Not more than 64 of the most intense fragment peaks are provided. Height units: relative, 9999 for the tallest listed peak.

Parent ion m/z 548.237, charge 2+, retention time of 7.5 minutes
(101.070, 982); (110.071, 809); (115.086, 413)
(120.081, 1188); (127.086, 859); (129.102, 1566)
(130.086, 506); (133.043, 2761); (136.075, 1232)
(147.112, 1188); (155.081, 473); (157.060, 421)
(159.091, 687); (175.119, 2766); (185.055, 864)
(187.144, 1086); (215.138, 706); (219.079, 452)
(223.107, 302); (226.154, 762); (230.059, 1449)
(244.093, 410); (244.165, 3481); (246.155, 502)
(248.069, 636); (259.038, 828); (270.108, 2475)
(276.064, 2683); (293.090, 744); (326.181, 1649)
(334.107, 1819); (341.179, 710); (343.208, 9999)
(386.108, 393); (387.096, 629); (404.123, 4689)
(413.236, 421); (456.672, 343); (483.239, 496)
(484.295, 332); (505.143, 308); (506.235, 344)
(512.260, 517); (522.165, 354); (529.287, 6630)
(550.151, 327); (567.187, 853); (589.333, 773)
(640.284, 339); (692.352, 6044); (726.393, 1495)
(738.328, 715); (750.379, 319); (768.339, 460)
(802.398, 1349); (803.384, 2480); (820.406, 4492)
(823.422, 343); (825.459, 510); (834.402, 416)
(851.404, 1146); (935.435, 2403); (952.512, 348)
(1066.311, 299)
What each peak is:
175.119,y1
246.155,y2
343.208,y3
529.287,y4
692.352,y5
820.406,y6
935.435,y7
276.064,b2
404.123,b3
567.187,b4
326.181,y3-NH3
512.260,y4-NH3
803.384,y6-NH3
386.108,b3-H2O
387.096,b3-NH3
133.043,a1
248.069,a2
244.093,internal-DQ
101.070,imm Q
136.075,imm Y
159.091,imm W
Possible identities:
#1 C(cam)DQYWPAR (99%)
Elemental formula: C48H66N14O14S
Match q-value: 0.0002

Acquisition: The protease here was trypsin. The mass spectrometer used for acquisition was Orbitrap Fusion Lumos.